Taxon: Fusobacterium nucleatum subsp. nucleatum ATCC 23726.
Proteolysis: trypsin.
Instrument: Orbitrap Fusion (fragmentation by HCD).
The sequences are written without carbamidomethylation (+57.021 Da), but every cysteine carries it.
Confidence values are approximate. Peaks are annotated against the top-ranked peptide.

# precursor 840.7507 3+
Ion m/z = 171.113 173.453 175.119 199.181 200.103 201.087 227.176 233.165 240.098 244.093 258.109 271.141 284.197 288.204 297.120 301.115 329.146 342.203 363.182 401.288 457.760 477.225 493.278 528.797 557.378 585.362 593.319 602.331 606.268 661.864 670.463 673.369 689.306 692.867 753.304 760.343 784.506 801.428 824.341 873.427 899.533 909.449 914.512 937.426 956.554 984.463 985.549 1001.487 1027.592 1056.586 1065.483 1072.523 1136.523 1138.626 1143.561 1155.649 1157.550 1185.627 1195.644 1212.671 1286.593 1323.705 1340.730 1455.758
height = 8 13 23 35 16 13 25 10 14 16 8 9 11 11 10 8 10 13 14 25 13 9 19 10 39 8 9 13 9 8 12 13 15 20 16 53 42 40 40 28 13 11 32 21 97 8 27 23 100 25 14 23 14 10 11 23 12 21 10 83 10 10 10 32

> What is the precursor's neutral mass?
In daltons, 2519.230, from (m/z − 1.00728) × 3.

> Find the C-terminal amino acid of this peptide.
The residue is arginine (R).

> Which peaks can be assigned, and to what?
y1 +R	175.119
y3 +GM	363.182
y4 +N	477.225
y5 +E	606.268
y6 +M[Oxidation]	753.304
y7 +A	824.341
y8 +I	937.426
y9 +Q	1065.483
y10 +A	1136.523
b6	602.331
b7 +A	673.369
b8 +Q	801.428
b9 +I	914.512
b9++	457.760
b10 +A	985.549
b10++	493.278
b11 +A	1056.586
b11++	528.797
b12 +E	1185.627
b12++	593.319
b14++ +QA	692.867
b15 +A	1455.758
y6-CH4SO	689.306
y7-CH4SO	760.343
y8-CH4SO	873.427
y9-CH4SO	1001.487
y10-CH4SO	1072.523
y11-CH4SO	1143.561
int AAQ	271.141
int ENG	301.115
int AEQ	329.146

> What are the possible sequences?
KGTPFAAQIAAEQAAQIAM[Oxidation]ENGMR
Probability: 99%
Probably mixed in: LLDQGQAGDNIGVLLR, charge 2, m/z 841.47; its peaks: b2 227.176, y2 288.204, b3 342.203, y3 401.288, y5 557.378, y6 670.463, y7 784.506, y8 899.533, y9 956.554, y10 1027.592, y11 1155.649, y12 1212.671, y13 1340.730